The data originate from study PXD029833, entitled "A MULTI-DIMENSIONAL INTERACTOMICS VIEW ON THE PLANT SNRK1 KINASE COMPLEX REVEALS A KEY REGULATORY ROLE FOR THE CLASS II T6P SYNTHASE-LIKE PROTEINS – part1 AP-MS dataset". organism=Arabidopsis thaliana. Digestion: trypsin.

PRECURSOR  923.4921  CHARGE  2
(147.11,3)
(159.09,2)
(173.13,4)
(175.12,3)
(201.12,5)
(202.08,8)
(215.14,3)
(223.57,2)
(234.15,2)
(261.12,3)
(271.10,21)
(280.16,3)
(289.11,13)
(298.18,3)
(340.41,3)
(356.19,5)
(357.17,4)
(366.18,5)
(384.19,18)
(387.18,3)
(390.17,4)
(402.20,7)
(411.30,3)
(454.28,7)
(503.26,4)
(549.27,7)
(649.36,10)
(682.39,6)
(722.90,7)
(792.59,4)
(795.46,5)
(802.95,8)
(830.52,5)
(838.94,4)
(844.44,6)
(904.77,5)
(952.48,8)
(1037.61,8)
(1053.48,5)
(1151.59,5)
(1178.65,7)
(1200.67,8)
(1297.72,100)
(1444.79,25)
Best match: SNSLFPYELLEVVHAK
How sure: 99%
Modifications: none
Elemental formula: C86H132N20O25
Monoisotopic mass: 1844.9672 Da
Mass error: +1.3 ppm
Share of listed intensity explained: 70%
Bonds covered: 9 of 15
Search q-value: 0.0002
Stretches of unproven order: S1-N2, E8-L10, E11-V12, V13-A15
Matched peaks: [(147.11, "y1"), (454.28, "y4"), (682.39, "y6"), (1037.61, "y9"), (1200.67, "y10"), (1297.72, "y11"), (649.36, "y11 2+"), (1444.79, "y12"), (722.90, "y12 2+"), (202.08, "b2"), (289.11, "b3"), (402.20, "b4"), (549.27, "b5"), (201.12, "y2-NH3"), (271.10, "b3-H2O"), (384.19, "b4-H2O"), (261.12, "a3"), (390.17, "internal PYE")]